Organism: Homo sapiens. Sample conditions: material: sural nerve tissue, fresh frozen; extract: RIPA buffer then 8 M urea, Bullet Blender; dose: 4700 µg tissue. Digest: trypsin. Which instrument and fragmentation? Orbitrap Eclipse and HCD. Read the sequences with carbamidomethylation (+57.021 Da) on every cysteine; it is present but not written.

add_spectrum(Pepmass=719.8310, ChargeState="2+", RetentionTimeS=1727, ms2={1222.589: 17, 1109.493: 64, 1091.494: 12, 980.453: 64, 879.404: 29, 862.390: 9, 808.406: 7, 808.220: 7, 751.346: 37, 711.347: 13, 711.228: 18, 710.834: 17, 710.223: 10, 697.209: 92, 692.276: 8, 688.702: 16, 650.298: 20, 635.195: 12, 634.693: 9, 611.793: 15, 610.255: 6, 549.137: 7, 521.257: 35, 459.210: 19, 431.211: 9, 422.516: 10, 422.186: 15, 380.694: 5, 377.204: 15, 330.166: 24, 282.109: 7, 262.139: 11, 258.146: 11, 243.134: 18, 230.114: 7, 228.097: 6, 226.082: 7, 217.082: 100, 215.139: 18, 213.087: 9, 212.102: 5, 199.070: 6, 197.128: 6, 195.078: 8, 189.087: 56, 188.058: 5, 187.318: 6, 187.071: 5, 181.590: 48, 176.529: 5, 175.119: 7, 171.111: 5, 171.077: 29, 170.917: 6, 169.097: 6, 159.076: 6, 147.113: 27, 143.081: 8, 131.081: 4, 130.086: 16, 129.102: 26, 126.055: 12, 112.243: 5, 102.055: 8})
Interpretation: SEIETQTEGSTEK, 99%
Mods: none
Calculated mass: 1437.6471 Da
Matched intensity: 59%
Backbone bonds with an ion: 9 of 12
Order not fixed by the main ion series: S1-E2, G9-S10, T11-E12
Fragment assignments: 102.06 = imm E | 129.10 = y1-H2O | 130.09 = y1-NH3 | 147.11 = y1 | 159.08 = int. EG-CO | 187.07 = int. EG | 189.09 = a2 | 199.07 = b2-H2O | 212.10 = int. TQ-H2O | 215.14 = int. EI-CO | 217.08 = b2 | 230.11 = int. TQ | 243.13 = int. EI | 258.15 = y2-H2O | 330.17 = b3 | 377.20 = y3 | 431.21 = a4 | 459.21 = b4 | 521.26 = y5 | 611.79 = y11++ | 650.30 = y6 | 751.35 = y7 | 879.40 = y8 | 980.45 = y9 | 1091.49 = y10-H2O | 1109.49 = y10 | 1222.59 = y11